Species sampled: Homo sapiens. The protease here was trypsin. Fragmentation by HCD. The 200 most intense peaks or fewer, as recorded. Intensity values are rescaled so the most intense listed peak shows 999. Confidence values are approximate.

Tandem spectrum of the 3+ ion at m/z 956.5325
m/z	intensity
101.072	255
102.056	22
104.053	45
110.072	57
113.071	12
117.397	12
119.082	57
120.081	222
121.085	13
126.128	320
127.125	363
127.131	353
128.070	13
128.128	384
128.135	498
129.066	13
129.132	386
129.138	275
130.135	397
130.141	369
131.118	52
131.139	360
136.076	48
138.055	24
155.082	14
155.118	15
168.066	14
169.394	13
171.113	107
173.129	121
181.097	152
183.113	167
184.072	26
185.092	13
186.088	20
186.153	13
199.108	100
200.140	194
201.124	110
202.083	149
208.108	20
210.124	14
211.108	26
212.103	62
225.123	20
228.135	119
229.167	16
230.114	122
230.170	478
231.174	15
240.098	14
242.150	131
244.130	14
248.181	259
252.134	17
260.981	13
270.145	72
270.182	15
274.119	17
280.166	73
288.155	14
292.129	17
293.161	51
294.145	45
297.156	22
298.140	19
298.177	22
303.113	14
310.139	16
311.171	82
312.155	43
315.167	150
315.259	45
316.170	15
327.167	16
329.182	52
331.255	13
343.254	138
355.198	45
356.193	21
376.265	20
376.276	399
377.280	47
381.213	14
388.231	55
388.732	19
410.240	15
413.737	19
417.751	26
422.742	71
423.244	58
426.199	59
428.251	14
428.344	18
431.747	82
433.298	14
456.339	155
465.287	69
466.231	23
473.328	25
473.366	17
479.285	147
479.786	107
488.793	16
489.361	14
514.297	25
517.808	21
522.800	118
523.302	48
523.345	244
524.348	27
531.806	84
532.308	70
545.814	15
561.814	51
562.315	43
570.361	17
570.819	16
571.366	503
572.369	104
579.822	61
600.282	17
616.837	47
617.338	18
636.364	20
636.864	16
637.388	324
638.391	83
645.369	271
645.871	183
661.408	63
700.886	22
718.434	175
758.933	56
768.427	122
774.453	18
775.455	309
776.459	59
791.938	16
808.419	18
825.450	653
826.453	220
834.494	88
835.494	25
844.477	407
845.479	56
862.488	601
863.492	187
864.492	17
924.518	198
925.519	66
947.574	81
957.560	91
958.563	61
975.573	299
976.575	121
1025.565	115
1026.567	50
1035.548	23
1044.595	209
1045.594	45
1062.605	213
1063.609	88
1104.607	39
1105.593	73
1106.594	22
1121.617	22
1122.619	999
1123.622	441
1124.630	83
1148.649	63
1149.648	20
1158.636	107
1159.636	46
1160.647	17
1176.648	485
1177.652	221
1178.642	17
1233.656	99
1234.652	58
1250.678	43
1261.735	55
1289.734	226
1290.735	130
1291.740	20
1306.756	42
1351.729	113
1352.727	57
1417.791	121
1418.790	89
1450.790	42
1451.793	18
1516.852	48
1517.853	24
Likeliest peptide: (tmt)-LLDFGSLSNLQVTQPTVGMNFK(tmt), confident, 99%
PTMs: a TMT 6/10/11-plex tag on the N-terminus and a TMT 6/10/11-plex tag on K22; Error: +3.1 ppm; Residues whose order the peaks leave open: none
Explained peaks: 1122.619 -> y8, 825.450 -> y5, 862.488 -> b6, 571.366 -> b3, 128.135 -> tag reporter, 1176.648 -> b9, 230.170 -> intact tag, 1123.622 -> y8 13C, 844.477 -> b6-H2O, 376.276 -> y1, 130.135 -> tag reporter, 129.132 -> tag reporter, 128.128 -> tag reporter, 130.141 -> tag reporter, 127.125 -> tag reporter, 131.139 -> tag reporter, 127.131 -> tag reporter, 637.388 -> y3, 126.128 -> tag reporter, 775.455 -> b5, 975.573 -> b7, 129.138 -> tag reporter, 101.072 -> imm(Q), 523.345 -> y2, 1289.734 -> b10, 120.081 -> imm(F), 1177.652 -> b9 13C, 826.453 -> y5 13C, 1062.605 -> b8, 1044.595 -> b8-H2O, 924.518 -> y6, 200.140 -> int NL-CO, 863.492 -> b6 13C, 718.434 -> b4, 183.113 -> int SL-H2O, 456.339 -> b2, 181.097 -> int PT-H2O, 315.167 -> int LSN, 202.083 -> int SN, 343.254 -> b1, 242.150 -> int LQ, 1290.735 -> b10 13C, 230.114 -> int TQ, 768.427 -> y4, 976.575 -> b7 13C, 1417.791 -> b11, 173.129 -> int SL-CO, 228.135 -> int NL, 1025.565 -> y7, 1351.729 -> y10, 201.124 -> int SL, 171.113 -> int PT-CO, 1158.636 -> b9-H2O, 572.369 -> b3 13C, 199.108 -> int PT, 1233.656 -> y9-NH3, 1418.790 -> b11 13C, 1063.609 -> b8 13C, 834.494 -> a6, 638.391 -> y3 13C, 1124.630 -> y8 13C2, 311.171 -> int QVT-H2O, 947.574 -> a7, 280.166 -> int PTV-H2O, 1105.593 -> y8-NH3, 270.145 -> int SLS-H2O, 925.519 -> y6 13C, 1148.649 -> a9, 212.103 -> int TQ-H2O, 776.459 -> b5 13C, 1234.652 -> y9-NH3 13C, 1352.727 -> y10 13C, 845.479 -> b6-H2O 13C, 1261.735 -> a10, 329.182 -> int QVT, 561.814 -> y8²⁺, 1026.567 -> y7 13C, 1516.852 -> b12, 377.280 -> y1 13C, 616.837 -> y9-H2O²⁺, 1159.636 -> b9-H2O 13C, 104.053 -> imm(M), 315.259 -> a1, 355.198 -> int PTVG, 1045.594 -> b8-H2O 13C, 562.315 -> y8²⁺ 13C, 1250.678 -> y9, 1450.790 -> y11, 1104.607 -> y8-H2O, 524.348 -> y2 13C, 184.072 -> int SN-H2O, 835.494 -> a6 13C, 1517.853 -> b12 13C, 297.156 -> int LSN-H2O, 298.177 -> int PTV, 1106.594 -> y8-NH3 13C, 356.193 -> int NLQ, 1291.740 -> b10 13C2, 1149.648 -> a9 13C, 617.338 -> y9-H2O²⁺ 13C, 428.344 -> a2, 1451.793 -> y11 13C, 808.419 -> y5-NH3, 292.129 -> int FGS, 274.119 -> int FGS-H2O, 600.282 -> int PTVGMN, 864.492 -> b6 13C2, 1160.647 -> b9-H2O 13C2, 327.167 -> int TQP, 231.174 -> intact tag 13C, 316.170 -> int LSN 13C, 428.251 -> int LSNL, 288.155 -> int SLS, 303.113 -> int GMN, 121.085 -> imm(F) 13C